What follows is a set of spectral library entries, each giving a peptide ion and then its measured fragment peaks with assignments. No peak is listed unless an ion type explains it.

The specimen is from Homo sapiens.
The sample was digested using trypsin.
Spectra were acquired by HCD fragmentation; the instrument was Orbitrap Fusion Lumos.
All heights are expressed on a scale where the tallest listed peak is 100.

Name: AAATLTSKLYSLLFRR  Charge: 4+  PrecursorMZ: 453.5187
[
[120.081 11] imm F;
[136.076 11] imm Y;
[143.082 28] b2;
[145.097 9] int(AT-CO);
[173.092 11] int(AT);
[175.119 12] y1;
[187.144 22] int(TL-CO);
[197.128 3] int(TL-H2O);
[215.139 9] int(TL);
[226.118 4] int(AAT-H2O);
[244.130 4] int(AAT);
[461.941 14] y11³⁺;
[477.783 8] y7²⁺;
[499.636 28] y12³⁺;
[533.320 24] y13³⁺;
[545.304 6] b11-H2O²⁺;
[556.997 42] y14³⁺;
[574.349 3] y4-NH3;
[580.677 11] y15³⁺;
[598.371 16] y9²⁺;
[633.370 3] y10-NH3²⁺;
[641.884 48] y10²⁺;
[683.403 6] y11-H2O²⁺;
[683.897 9] y11-NH3²⁺;
[692.408 100] y11²⁺;
[739.945 4] y12-H2O²⁺;
[748.950 65] y12²⁺;
[790.963 4] y13-NH3²⁺;
[799.474 25] y13²⁺
]
Conf.: 0.99

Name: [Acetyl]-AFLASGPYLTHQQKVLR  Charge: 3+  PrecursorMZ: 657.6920
[
[120.081 80] imm F;
[136.076 29] imm Y;
[175.119 16] y1;
[233.127 4] a2;
[233.164 40] int(FL-CO);
[261.123 50] b2;
[261.159 36] int(FL);
[288.202 7] y2;
[346.212 8] a3;
[374.207 39] b3;
[445.243 13] b4;
[571.287 4] b6-H2O;
[691.898 21] y11²⁺;
[720.409 47] y12²⁺;
[763.924 73] y13²⁺;
[790.437 11] y14-H2O²⁺;
[799.444 100] y14²⁺;
[908.550 10] y7;
[1009.593 16] y8
]
Conf.: 0.90